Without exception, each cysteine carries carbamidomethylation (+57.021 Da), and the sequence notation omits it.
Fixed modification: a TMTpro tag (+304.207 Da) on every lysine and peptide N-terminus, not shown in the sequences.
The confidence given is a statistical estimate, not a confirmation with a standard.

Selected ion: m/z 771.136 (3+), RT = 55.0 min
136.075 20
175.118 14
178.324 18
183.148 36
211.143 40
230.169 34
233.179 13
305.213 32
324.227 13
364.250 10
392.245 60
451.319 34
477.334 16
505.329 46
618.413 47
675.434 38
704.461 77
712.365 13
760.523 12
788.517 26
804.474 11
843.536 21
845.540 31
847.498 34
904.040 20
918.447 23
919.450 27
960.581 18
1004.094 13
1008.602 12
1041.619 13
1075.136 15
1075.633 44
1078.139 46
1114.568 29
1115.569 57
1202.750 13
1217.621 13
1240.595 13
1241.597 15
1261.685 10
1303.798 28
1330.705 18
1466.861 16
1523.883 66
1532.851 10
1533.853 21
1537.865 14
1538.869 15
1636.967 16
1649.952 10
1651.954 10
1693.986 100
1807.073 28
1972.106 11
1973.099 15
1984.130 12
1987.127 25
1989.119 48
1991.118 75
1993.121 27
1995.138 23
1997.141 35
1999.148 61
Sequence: SLIGLGYTQTLRPGVK [0.99]
Modifications: only the fixed ones
Calculated mass: 2310.3920 Da
Matched intensity: 47%
Bond coverage: 10 of 15
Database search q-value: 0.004
Protein match: Non-selective voltage-gated ion channel VDAC3 (VDAC3, Q9Y277)
Termini: one end was not made by the enzyme
Peaks accounted for: 136.075 is imm. Y; 305.213 is tag ion; 364.250 is a1; 392.245 is b1; 451.319 is y1; 477.334 is a2; 505.329 is b2; 618.413 is b3; 675.434 is b4; 704.461 is y4; 760.523 is a5; 788.517 is b5; 804.474 is b12^2; 843.536 is y5-17; 845.540 is b6; 847.498 is y13^2; 904.040 is y14^2; 960.581 is y15^2; 1008.602 is b7; 1202.750 is y8; 1303.798 is y9; 1466.861 is y10; 1523.883 is y11; 1636.967 is y12; 1693.986 is y13; 1807.073 is y14

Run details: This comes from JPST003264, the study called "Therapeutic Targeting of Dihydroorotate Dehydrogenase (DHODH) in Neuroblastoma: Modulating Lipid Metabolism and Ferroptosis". The sample analysed here came from Homo sapiens. The sample: strain: SK-N-BE(2)C; material: cells; medium: DMEM with 10% fetal bovine serum; mixed conditions: Regorafenib vs DMSO vehicle, DHODH shRNA knockdown vs LacZ control; fraction: fraction 7. Protease for the digest: trypsin. These are HCD spectra acquired on Orbitrap Fusion Lumos.